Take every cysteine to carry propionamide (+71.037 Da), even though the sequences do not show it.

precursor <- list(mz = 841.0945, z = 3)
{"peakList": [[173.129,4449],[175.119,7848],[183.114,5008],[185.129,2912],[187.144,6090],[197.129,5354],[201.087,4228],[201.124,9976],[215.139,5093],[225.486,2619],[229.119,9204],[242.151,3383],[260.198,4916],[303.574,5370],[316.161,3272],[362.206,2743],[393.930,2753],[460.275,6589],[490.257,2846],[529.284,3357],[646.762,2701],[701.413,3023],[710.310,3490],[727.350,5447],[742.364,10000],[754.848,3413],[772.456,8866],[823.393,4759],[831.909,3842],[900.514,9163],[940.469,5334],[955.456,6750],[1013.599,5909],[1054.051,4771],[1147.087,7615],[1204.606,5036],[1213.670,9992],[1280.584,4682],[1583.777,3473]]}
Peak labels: internal IA at 185.129, internal EA at 201.087, a2 at 201.124, b2 at 229.119, internal QI at 242.151, y2 at 260.198, y4 at 460.275, y6 at 701.413, b14(2+) at 754.848, y7 at 772.456, y8 at 900.514, y9 at 1013.599, y19(2+) at 1054.051, y21(2+) at 1147.087, y22(2+) at 1204.606, y11 at 1213.670
Match: LDGEASDLHEQIAELQAQIAELK
Reliability: fairly confident
Monoisotopic mass: 2520.2708 Da
Error: -3.6 ppm
Intensity explained: 48%
From protein: Myosin-11 (MYH11, A0A3Q1LWN6)
Protein positions: 1067-1089
Measured neutral mass: 2520.262 Da

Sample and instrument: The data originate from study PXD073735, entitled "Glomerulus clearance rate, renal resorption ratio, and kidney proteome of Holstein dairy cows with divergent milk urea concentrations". Sample: Bos taurus. Proteolysis: trypsin. Instrument: Q Exactive HF.